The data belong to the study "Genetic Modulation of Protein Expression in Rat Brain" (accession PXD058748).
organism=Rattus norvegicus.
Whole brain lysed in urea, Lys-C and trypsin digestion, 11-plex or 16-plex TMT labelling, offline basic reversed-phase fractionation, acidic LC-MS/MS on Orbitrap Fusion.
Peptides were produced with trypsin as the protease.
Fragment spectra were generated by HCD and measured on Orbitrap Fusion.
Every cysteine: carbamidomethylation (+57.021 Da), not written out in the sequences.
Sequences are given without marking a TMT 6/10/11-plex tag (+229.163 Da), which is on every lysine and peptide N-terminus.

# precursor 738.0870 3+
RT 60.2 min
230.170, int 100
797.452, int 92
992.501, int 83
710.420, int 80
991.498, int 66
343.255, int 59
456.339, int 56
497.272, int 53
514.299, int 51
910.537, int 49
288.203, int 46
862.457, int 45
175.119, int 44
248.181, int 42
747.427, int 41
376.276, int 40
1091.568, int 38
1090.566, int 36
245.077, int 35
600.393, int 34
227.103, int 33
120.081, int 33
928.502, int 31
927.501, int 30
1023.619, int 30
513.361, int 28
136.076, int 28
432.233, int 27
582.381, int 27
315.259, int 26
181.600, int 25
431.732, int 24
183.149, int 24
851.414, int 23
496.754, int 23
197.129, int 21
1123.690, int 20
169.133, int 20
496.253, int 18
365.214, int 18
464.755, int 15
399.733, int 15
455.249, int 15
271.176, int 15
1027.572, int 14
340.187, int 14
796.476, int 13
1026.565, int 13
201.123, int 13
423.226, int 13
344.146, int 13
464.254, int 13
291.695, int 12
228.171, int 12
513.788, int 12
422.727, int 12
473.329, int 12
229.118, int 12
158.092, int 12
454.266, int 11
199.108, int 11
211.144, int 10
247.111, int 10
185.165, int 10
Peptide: LLGSM(+15.99)DEVVLLSPVPELR
Est. probability: 0.99
Close rivals: -
Modifications: oxidation on M5 | Elemental formula: C96[13C]4H171N22[15N]O30S | Protein match: Anaphase-promoting complex subunit 1 (Anapc1, A6HQ36) | Position in protein: 544-561 | Observed mass: 2211.239 Da | Residues whose order the peaks leave open: P13-V14, P15-E16
Interpreted peaks:
  158.092 y1-NH3
  169.133 internal PV-CO
  175.119 y1
  197.129 internal PV
  199.108 internal PE-CO
  201.123 internal LS
  227.103 internal PE
  229.118 internal EV
  230.170 tag ion
  245.077 internal DE
  271.176 y2-NH3
  288.203 y2
  315.259 a1
  340.187 internal PEL
  343.255 b1
  344.146 internal DEV
  423.226 internal PVPE
  456.339 b2
  497.272 y4-NH3
  513.361 b3
  514.299 y4
  582.381 b4-H2O
  600.393 b4
  710.420 y6
  747.427 b5
  797.452 y7
  862.457 b6
  910.537 y8
  927.501 b7-CH4SO
  928.502 b7-CH4SO iso1
  991.498 b7
  1023.619 y9
  1026.565 b8-CH4SO
  1027.572 b8-CH4SO iso1
  1090.566 b8
  1091.568 b8 iso1